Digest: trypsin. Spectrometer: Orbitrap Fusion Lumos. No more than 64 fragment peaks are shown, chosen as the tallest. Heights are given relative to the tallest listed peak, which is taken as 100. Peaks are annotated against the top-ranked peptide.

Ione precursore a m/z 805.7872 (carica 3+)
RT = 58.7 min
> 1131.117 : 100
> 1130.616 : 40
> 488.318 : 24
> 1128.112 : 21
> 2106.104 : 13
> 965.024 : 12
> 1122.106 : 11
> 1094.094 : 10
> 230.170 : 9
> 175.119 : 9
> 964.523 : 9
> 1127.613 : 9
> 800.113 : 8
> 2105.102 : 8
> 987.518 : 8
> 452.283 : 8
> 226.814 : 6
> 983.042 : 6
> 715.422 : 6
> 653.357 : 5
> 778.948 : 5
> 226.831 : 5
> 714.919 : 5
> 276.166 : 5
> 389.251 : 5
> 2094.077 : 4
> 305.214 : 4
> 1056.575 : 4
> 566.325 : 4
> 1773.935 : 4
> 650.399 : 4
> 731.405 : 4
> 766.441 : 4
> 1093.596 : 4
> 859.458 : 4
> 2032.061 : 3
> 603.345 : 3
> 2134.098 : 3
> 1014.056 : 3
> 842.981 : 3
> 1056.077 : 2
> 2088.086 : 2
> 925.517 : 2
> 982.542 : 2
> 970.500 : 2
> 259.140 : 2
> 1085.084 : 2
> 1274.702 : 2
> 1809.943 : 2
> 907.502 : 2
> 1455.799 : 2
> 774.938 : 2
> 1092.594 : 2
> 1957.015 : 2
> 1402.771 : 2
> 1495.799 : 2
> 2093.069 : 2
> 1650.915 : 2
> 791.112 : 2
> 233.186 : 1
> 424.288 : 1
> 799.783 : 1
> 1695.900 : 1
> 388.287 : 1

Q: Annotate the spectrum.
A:
175.119 y1
276.166 y2
389.251 y3
488.318 y4
603.345 y5
731.405 y6
859.458 y7
987.518 y8
774.938 y10^2
925.517 y13^2
982.542 y14^2
452.283 b1
566.325 b2
653.357 b3
766.441 b4
650.399 b6^2
714.919 b7^2
778.948 b8^2
842.981 b9^2
964.523 b11^2
1014.056 b12^2
259.140 y2-NH3
970.500 y8-NH3
424.288 a1
799.783 parent-H2O^3
800.113 parent-NH3^3
305.214 whole tag
715.422 b7^2 isotope
965.024 b11^2 isotope

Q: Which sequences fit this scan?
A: [+304.2071]-FNSLTK[+304.2071]EQQQDVITR [0.99]

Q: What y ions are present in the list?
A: y1, y2, y3, y4, y5, y6, y7, y8, y10, y13 and y14.